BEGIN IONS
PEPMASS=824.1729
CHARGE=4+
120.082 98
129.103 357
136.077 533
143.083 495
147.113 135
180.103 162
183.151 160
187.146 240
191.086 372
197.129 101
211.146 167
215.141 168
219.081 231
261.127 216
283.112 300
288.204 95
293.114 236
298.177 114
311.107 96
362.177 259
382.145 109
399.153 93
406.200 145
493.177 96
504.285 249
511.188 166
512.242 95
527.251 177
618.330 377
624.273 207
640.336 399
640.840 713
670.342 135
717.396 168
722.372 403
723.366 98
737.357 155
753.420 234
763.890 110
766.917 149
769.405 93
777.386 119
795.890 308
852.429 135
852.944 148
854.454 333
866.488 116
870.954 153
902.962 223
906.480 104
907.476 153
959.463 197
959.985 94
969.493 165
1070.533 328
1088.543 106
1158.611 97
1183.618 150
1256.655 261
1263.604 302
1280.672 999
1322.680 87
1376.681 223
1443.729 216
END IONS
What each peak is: 129.103 -> y1-H2O, 136.077 -> Y immonium, 147.113 -> y1, 183.151 -> internal-PI-CO, 187.146 -> internal-IT-CO, 191.086 -> a2, 197.129 -> internal-IT-H2O, 211.146 -> internal-PI, 215.141 -> internal-IT, 219.081 -> b2, 261.127 -> internal-LM(+15.99), 283.112 -> internal-M(+15.99)Y-CO, 293.114 -> internal-YE, 311.107 -> internal-M(+15.99)Y, 362.177 -> internal-TLM(+15.99), 382.145 -> b3, 399.153 -> internal-PDGE, 406.200 -> internal-YEL, 493.177 -> b4-H2O, 504.285 -> y4, 511.188 -> b4, 512.242 -> internal-PDGEL, 527.251 -> y10-NH3++, 618.330 -> y6, 624.273 -> b5, 640.840 -> y12++, 717.396 -> y7, 722.372 -> y13++, 737.357 -> b6, 763.890 -> y14-CH4SO++, 795.890 -> y14++, 852.429 -> y15++, 854.454 -> y8, 870.954 -> y16-CH4SO++, 902.962 -> y16++, 969.493 -> y9, 1070.533 -> y10, 1183.618 -> y11, 1263.604 -> b11, 1280.672 -> y12, 1376.681 -> b12, 1443.729 -> y13
Proposed sequence: SMYELLKPDGELITLM(+15.99)YPITDHVGGPPYK
Conf.: very high, 99%
Mods: oxidation on M16 | Share of listed intensity explained: 74% | Protein's organism: Arabidopsis thaliana | Neutral mass: 3292.662 Da

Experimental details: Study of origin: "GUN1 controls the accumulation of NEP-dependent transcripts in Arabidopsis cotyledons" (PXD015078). The sample was taken from Arabidopsis thaliana. Sample conditions: strain: Col-0; genotype: wild type; material: seedlings (cotyledons); treatment: lincomycin; time: 6 days after sowing; extract: soluble protein fraction. Digestion protease: trypsin. Instrument of acquisition: Q Exactive.